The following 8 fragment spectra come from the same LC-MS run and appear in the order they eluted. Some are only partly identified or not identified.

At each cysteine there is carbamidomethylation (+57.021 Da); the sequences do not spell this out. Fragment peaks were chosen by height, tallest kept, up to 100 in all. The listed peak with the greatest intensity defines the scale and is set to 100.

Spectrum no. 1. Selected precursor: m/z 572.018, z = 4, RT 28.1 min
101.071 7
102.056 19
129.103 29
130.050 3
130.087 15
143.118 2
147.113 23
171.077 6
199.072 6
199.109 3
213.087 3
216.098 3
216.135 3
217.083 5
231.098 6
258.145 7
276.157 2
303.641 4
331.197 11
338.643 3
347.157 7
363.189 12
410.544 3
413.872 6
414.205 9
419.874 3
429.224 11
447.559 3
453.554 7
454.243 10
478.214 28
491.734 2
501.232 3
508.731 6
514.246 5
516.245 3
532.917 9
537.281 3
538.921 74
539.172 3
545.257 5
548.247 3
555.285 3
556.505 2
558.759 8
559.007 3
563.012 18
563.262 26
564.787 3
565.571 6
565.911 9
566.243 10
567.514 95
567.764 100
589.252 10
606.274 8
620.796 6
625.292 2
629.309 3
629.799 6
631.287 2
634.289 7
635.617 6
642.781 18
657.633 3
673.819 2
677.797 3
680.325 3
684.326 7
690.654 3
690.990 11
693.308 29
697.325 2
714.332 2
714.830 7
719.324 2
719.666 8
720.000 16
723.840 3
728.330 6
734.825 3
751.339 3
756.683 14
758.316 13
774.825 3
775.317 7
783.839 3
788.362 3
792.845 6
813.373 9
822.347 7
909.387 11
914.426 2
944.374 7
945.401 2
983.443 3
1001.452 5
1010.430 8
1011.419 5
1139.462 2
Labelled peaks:
147.113  y1+ +K
276.157  y2+ +E
363.189  y3+ +S
478.214  y4+ +D
606.274  y5+ +Q
303.641  y5++
693.308  y6+ +S
347.157  y6++
822.347  y7+ +E
909.387  y8+ +S
1010.430  y9+ +T
1139.462  y10+ +E
634.289  y11++ +K
677.797  y12++ +S
728.330  y13++ +T
792.845  y14++ +E
657.633  y17+++ +RTE
690.654  y18+++ +V
719.666  y19+++ +S
216.098  b2+ +QS
129.103  y1-H2O+
130.087  y1-NH3+
258.145  y2-H2O+
231.098  y4-NH3++
589.252  y5-NH3+
338.643  y6-NH3++
719.324  y13-H2O++
783.839  y14-H2O++
199.072  b2-NH3+
454.243  b4-NH3+
555.285  b5-NH3+
684.326  b6-NH3+
813.373  b7-NH3+
914.426  b8-NH3+
1001.452  b9-NH3+
501.232  b9-NH3++
564.787  b10-H2O++
629.309  b11-H2O++
629.799  b11-NH3++
680.325  b12-NH3++
723.840  b13-NH3++
788.362  b14-NH3++
101.071  a1+
567.514  precursor-H2O++++
567.764  precursor-NH3++++
216.135  SK internal
217.083  SE internal
516.245  RTEE internal
102.056  Imm-E
720.000  y19+++ M+1
Best hit: QSVRTEETSKETSESQDSEK - near certain, 99%
Formula: C89H149N27O43
Explained intensity: 60%

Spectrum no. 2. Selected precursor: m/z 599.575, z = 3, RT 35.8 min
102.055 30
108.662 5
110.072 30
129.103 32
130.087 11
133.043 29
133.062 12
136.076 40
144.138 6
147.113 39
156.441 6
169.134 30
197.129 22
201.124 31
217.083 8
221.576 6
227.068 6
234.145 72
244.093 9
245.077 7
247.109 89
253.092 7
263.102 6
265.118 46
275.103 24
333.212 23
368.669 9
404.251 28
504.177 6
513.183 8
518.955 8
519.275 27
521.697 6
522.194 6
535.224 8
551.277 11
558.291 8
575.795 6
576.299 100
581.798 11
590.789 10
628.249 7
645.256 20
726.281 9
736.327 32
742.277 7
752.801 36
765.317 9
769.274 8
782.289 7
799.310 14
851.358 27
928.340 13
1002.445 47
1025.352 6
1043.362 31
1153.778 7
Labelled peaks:
147.113  y1+ +K
234.145  y2+ +S
333.212  y3+ +V
404.251  y4+ +A
519.275  y5+ +D
576.299  y6+ +G
736.327  y7+ +C
368.669  y7++
851.358  y8+ +D
752.801  y14++
645.256  b5+
782.289  b14++
129.103  y1-H2O+
130.087  y1-NH3+
558.291  y6-H2O+
275.103  b2-H2O+
742.277  b6-H2O+
799.310  b7-H2O+
928.340  b8-H2O+
1043.362  b9-H2O+
522.194  b9-H2O++
102.055  a1+
265.118  a2+
217.083  ED-CO internal
227.068  ED-H2O internal
244.093  GDA internal
245.077  ED internal
253.092  HN(deam) internal
110.072  Imm-H
133.043  Imm-C(cam)
136.076  Imm-Y
Best hit: EYSQHN(deam)GEDCGDAVSK - very likely, 95%
Formula: C71H105N21O32S
Explained intensity: 67%

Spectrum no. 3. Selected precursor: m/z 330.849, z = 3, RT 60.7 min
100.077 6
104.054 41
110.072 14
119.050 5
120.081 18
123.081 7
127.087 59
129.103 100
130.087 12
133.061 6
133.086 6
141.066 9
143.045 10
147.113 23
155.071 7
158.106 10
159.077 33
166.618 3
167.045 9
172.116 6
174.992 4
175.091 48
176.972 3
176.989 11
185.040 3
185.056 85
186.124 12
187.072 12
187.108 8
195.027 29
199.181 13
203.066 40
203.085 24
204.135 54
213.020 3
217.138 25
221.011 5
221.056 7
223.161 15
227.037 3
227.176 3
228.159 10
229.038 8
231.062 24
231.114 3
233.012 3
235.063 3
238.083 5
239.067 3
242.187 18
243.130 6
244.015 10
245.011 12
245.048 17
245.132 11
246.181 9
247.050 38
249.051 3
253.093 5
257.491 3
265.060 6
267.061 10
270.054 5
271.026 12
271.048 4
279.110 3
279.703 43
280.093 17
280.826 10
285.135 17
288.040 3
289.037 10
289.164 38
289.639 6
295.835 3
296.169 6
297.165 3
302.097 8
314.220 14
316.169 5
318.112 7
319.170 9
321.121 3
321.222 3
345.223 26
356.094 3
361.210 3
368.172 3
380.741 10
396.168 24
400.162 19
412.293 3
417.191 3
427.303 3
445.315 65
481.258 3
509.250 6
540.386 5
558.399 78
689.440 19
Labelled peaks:
147.113  y1+ +K
204.135  y2+ +G
166.618  y3++ +K
445.315  y4+ +L
223.161  y4++
558.399  y5+ +L
279.703  y5++
689.440  y6+ +M
345.223  y6++
380.741  y7++ +A
231.062  b2+ +DD
302.097  b3+ +A
129.103  y1-H2O+
130.087  y1-NH3+
186.124  y2-H2O+
187.108  y2-NH3+
314.220  y3-H2O+
158.106  y3-NH3++
427.303  y4-H2O+
203.066  a2+
316.169  AML internal
318.112  DAM internal
412.293  LLKG internal
104.054  Imm-M
Best hit: DDAMLLKGK - near certain, 99%
Formula: C42H75N11O14S
Explained intensity: 42%

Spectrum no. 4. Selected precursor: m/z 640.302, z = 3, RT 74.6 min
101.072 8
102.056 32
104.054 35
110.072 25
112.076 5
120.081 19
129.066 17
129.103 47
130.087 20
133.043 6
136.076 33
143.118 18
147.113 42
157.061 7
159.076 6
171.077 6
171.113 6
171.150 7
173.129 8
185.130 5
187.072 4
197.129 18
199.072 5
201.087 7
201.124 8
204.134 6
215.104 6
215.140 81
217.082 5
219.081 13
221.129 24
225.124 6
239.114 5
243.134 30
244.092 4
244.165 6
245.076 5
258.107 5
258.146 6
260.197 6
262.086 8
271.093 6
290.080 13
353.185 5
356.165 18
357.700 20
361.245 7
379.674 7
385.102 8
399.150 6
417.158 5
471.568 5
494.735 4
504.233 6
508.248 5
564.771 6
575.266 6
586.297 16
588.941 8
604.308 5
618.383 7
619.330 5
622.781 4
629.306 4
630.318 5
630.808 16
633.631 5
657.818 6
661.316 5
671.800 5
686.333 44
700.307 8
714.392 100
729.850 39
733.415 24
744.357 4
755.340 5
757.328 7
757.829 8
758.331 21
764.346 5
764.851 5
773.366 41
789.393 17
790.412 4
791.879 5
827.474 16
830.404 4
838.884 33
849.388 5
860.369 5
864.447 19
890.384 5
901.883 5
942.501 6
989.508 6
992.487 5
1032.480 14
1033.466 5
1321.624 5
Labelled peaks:
147.113  y1+ +K
714.392  y6+
357.700  y6++
827.474  y7+ +I
942.501  y8+ +D
629.306  y11++ +AED
657.818  y12++ +G
686.333  y13++ +G
729.850  y14++ +S
773.366  y15++ +S
838.884  y16++ +M
243.134  b2+ +EI
129.103  y1-H2O+
130.087  y1-NH3+
764.346  y15-H2O++
764.851  y15-NH3++
225.124  b2-H2O+
356.165  b3-H2O+
102.056  a1+
215.140  a2+
129.066  GA internal
159.076  GE-CO internal
187.072  GE internal
201.087  AE internal
217.082  ED-CO internal
219.081  MS internal
245.076  ED internal
258.107  GAE internal
101.072  Imm-Q
104.054  Imm-M
Best hit: EIMSSGGAEDDIPQGERK - near certain, 99%
Formula: C77H127N23O32S
Explained intensity: 54%

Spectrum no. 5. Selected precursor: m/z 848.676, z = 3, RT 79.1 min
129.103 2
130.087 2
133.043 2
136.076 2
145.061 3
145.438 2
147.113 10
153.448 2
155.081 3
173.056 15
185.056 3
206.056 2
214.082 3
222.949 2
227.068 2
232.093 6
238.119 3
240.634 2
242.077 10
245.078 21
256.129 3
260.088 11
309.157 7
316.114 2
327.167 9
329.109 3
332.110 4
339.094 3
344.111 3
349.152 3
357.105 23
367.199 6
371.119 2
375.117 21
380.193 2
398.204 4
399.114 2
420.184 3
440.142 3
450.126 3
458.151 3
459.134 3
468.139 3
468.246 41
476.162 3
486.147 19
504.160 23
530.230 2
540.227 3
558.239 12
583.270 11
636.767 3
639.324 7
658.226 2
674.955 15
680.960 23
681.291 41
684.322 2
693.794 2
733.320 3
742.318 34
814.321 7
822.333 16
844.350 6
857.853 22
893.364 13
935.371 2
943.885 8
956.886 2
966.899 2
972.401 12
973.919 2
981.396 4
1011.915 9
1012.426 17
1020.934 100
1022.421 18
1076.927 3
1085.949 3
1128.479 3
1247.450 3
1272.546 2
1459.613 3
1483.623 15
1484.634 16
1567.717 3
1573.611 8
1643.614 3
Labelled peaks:
147.113  y1+ +K
367.199  y3+ +GY
468.246  y4+ +T
583.270  y5+ +N(deam)
684.322  y6+ +T
844.350  y7+ +C
981.396  y8+ +H
1128.479  y9+ +F
1272.546  y11+ +GS
636.767  y11++
693.794  y12++ +N
1483.623  y13+ +P
742.318  y13++
822.333  y14++ +C
857.853  y15++ +A
893.364  y16++ +A
943.885  y17++ +T
972.401  y18++ +G
1020.934  y19++ +P
173.056  b2+ +DG
260.088  b3+ +S
375.117  b4+ +D
504.160  b5+ +E
658.226  b7+ +PG
129.103  y1-H2O+
130.087  y1-NH3+
733.320  y13-H2O++
935.371  y17-NH3++
1011.915  y19-H2O++
1012.426  y19-NH3++
1076.927  y20-NH3++
242.077  b3-H2O+
357.105  b4-H2O+
486.147  b5-H2O+
145.061  a2+
232.093  a3+
476.162  a5+
155.081  PG internal
227.068  DE-H2O internal
238.119  PGT-H2O internal
245.078  DE internal
256.129  PGT internal
327.167  PGTA internal
332.110  SDE internal
398.204  PGTAA internal
558.239  PGTAAC internal
133.043  Imm-C(cam)
136.076  Imm-Y
1484.634  y13+ M+1
Best hit: DGSDEPGTAACPNGSFHCTN(deam)TGYK - near certain, 99%
Formula: C103H150N30O42S2
Explained intensity: 73%

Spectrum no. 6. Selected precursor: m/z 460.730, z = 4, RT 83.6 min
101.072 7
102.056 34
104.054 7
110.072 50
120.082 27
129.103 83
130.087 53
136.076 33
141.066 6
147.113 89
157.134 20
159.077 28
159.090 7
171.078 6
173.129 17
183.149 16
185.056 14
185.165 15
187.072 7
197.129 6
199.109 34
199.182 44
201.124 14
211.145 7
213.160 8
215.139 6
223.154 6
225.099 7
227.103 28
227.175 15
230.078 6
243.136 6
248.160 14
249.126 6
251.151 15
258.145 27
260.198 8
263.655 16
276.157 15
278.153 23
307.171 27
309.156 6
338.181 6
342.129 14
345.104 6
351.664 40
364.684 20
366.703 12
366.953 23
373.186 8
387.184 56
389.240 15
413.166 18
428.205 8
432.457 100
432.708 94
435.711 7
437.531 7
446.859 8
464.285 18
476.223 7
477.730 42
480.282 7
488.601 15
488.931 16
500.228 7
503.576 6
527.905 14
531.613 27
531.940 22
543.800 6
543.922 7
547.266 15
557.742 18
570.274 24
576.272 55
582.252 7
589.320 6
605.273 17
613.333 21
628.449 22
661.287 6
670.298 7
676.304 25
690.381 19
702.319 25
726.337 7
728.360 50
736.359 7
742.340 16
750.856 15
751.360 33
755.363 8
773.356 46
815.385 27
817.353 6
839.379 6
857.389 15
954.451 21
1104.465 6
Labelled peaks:
147.113  y1+ +K
276.157  y2+ +E
389.240  y3+ +L
263.655  y4++ +H
613.333  y5+ +S
307.171  y5++
728.360  y6+ +D
364.684  y6++
857.389  y7+ +E
954.451  y8+ +P
477.730  y8++
750.856  y13++
815.385  y14++ +E
543.922  y14+++
576.272  y15+++ +P
432.457  y15++++
211.145  b2+ +LP
726.337  b13++
129.103  y1-H2O+
130.087  y1-NH3+
258.145  y2-H2O+
839.379  y7-H2O+
742.340  y13-NH3++
605.273  b11-H2O++
183.149  a2+
338.181  SHL internal
342.129  PED internal
413.166  DAPE internal
476.223  GRFD internal
702.319  PEGRFD internal
102.056  Imm-E
110.072  Imm-H
120.082  Imm-F
432.708  y15++++ M+1
Best hit: LPEGRFDAPEDSHLEK - near certain, 99%
Formula: C80H122N22O28
Explained intensity: 51%

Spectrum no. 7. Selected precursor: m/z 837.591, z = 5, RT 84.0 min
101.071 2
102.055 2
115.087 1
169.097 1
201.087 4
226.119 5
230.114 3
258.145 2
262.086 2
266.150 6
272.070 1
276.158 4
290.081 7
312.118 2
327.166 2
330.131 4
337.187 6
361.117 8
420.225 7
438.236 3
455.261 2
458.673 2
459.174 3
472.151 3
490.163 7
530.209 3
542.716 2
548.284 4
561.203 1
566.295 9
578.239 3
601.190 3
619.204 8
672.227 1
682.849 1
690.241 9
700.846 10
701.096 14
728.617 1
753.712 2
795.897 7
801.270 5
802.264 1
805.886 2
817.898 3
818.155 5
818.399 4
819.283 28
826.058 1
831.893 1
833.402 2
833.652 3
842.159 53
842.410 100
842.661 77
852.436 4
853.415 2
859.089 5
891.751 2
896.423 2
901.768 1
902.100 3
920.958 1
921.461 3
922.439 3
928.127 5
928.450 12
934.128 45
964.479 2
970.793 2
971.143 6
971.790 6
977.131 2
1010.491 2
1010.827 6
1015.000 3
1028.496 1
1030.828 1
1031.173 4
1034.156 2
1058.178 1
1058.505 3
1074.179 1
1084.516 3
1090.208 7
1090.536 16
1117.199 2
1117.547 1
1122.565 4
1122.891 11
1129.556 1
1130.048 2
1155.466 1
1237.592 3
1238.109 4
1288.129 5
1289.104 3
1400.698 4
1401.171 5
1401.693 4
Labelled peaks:
276.158  y2+ +EK
682.849  y11++
795.897  y13++ +PE
852.436  y14++ +L
920.958  y15++ +H
964.479  y16++ +S
1015.000  y17++ +T
1129.556  y19++ +TQ
1237.592  y21++ +SE
1288.129  y22++ +T
859.089  y22+++
901.768  y23+++ +Q
1400.698  y24++ +P
934.128  y24+++
1010.491  y26+++ +TQ
1034.156  y27+++ +A
1090.208  y29+++ +PA
1122.565  y30+++ +P
290.081  b2+ +CE
361.117  b3+ +A
490.163  b4+ +E
619.204  b5+ +E
690.241  b6+ +A
819.283  b7+ +E
1155.466  b11+
258.145  y2-H2O+
566.295  y9-NH3++
272.070  b2-H2O+
472.151  b4-H2O+
601.190  b5-H2O+
672.227  b6-H2O+
801.270  b7-H2O+
262.086  a2+
266.150  PPA internal
312.118  EAE-H2O internal
327.166  TQP internal
330.131  EAE internal
337.187  PPAA internal
438.236  PPAAT internal
459.174  EAEE internal
101.071  Imm-Q
102.055  Imm-E
902.100  y23+++ M+1
1010.827  y26+++ M+1
1090.536  y29+++ M+1
1122.891  y30+++ M+1
Best hit: CEAEEAEPPAATQPQTSETQTSHLPESERIHHTVEEK - near certain, 99%
Formula: C173H271N51O68S
Explained intensity: 40%

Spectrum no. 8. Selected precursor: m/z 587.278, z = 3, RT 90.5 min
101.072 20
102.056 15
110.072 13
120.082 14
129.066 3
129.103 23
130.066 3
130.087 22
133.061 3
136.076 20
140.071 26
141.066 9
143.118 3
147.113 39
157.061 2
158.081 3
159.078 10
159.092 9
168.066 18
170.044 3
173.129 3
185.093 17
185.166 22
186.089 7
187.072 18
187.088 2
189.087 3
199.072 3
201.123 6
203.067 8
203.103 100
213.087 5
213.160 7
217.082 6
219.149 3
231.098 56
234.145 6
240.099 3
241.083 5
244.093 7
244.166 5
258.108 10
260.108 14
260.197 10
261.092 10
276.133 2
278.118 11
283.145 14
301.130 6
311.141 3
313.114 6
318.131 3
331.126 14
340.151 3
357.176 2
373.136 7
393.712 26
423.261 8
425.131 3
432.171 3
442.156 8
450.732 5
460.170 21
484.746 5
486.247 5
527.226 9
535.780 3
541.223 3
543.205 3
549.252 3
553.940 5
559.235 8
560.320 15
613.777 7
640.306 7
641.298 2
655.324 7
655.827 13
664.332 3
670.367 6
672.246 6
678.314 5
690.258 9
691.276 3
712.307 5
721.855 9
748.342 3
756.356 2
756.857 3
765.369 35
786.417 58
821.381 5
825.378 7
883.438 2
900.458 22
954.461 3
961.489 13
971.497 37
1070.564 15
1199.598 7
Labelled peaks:
147.113  y1+ +K
260.197  y2+ +I
423.261  y3+ +Y
560.320  y4+ +H
786.417  y6+ +PE
393.712  y6++
900.458  y7+ +N
450.732  y7++
971.497  y8+ +A
486.247  y8++
1070.564  y9+ +V
1199.598  y10+ +E
664.332  y11++ +Q
721.855  y12++ +N(deam)
765.369  y13++ +S
231.098  b2+ +TE
318.131  b3+ +S
690.258  b6+ +N(deam)QE
129.103  y1-H2O+
130.087  y1-NH3+
883.438  y7-NH3+
954.461  y8-NH3+
655.827  y11-NH3++
756.356  y13-H2O++
756.857  y13-NH3++
821.381  y14-NH3++
213.087  b2-H2O+
543.205  b5-H2O+
672.246  b6-H2O+
203.103  a2+
186.089  AN internal
189.087  ES-CO internal
199.072  ES-H2O internal
203.067  SN(deam) internal
217.082  ES internal
240.099  QE-H2O internal
244.093  N(deam)Q internal
258.108  QE internal
301.130  HY internal
313.114  SN(deam)Q-H2O internal
331.126  SN(deam)Q internal
357.176  QEV internal
373.136  N(deam)QE internal
460.170  ESN(deam)Q internal
527.226  PEHY internal
640.306  PEHYI internal
101.072  Imm-Q
102.056  Imm-E
110.072  Imm-H
136.076  Imm-Y
Best hit: TESN(deam)QEVANPEHYIK - likely, 70%; or TESNQ(deam)EVANPEHYIK - long shot, 25%

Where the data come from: The sample was taken from Homo sapiens. The protease used was trypsin. The technique used to fragment the peptides was HCD.